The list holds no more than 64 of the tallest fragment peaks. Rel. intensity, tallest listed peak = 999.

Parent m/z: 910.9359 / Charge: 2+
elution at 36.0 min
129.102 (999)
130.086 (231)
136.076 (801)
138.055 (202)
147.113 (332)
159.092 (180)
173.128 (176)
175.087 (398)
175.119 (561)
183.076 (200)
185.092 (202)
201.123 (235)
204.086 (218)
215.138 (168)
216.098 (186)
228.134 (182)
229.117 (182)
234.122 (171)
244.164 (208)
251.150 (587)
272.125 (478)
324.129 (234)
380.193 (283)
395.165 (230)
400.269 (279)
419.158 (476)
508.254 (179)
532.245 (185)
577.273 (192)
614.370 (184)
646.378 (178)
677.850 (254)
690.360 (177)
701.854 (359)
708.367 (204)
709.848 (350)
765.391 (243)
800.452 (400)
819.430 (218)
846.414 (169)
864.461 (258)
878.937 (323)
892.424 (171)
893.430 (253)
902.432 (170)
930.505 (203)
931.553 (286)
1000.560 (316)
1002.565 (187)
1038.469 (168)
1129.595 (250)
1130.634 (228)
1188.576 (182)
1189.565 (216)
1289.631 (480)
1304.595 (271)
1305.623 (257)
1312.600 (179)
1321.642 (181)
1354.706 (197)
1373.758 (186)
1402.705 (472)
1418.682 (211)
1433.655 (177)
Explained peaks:
129.102	y1-H2O
130.086	y1-NH3
147.113	y1
159.092	imm W
183.076	b2-H2O
244.164	y2
272.125	b3
400.269	y3
419.158	b4
532.245	b5
614.370	y5
701.854	y11²⁺
800.452	y6
846.414	y14²⁺
878.937	parent-CH4SO²⁺
902.432	parent-NH3²⁺
1000.560	y8
1129.595	y9
1289.631	y10
1402.705	y11
Likeliest peptide: (+42.01)-SAAM(+15.99)LC(+57.02)ESIWVDRPK, probability 99%
Monoisotopic mass: 1819.8597 Da; Explained intensity: 38%; Bond coverage: 11 of 14; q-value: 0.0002; Neutral mass: 1819.857 Da

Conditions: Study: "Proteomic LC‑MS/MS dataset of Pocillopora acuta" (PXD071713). Sample organism: Pocillopora acuta. Digestion enzyme: trypsin. Measured on Q Exactive HF (HCD).